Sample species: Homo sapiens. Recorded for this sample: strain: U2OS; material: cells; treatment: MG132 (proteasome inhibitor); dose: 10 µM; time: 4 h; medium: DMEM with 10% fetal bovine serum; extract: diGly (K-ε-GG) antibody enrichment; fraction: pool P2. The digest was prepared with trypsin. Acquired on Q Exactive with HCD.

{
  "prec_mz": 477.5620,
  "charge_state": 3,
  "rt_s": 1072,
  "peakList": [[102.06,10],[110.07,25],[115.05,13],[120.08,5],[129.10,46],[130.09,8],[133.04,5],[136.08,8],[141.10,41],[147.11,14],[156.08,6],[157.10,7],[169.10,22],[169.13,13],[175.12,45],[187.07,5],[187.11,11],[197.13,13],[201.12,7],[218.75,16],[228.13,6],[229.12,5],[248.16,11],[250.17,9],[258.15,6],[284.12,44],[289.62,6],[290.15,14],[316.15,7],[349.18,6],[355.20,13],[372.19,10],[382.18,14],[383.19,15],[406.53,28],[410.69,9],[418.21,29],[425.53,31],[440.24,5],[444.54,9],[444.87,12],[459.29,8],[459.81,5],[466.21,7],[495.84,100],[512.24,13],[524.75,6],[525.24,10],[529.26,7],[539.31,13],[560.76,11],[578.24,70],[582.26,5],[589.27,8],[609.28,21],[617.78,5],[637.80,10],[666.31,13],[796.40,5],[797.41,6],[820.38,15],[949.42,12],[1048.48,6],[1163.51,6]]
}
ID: VPADVEK[GG]C[Carbamidomethyl]QDR
Estimated confidence: 99%
Molecular formula: C57H95N19O22S
Monoisotopic mass: 1429.6620 Da
Mass error: +1.5 ppm
Explained intensity: 41%
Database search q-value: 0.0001
Protein match: Sorting nexin-30 (SNX30, Q5VWJ9)
Fragment annotation: 102.06: immonium E, 133.04: immonium C(cam), 169.13: a2, 175.12: y1, 197.13: b2, 284.12: int PAD, 289.62: y4++, 290.15: y2, 355.20: a4, 383.19: b4, 410.69: y5++, 418.21: y3, 444.54: y10+++, 444.87: y10+++ isotope, 466.21: y6-H2O++, 512.24: int PADVE, 524.75: y7++, 578.24: y4, 582.26: y8++, 617.78: y9++, 666.31: y10++, 820.38: y5, 949.42: y6, 1048.48: y7, 1163.51: y8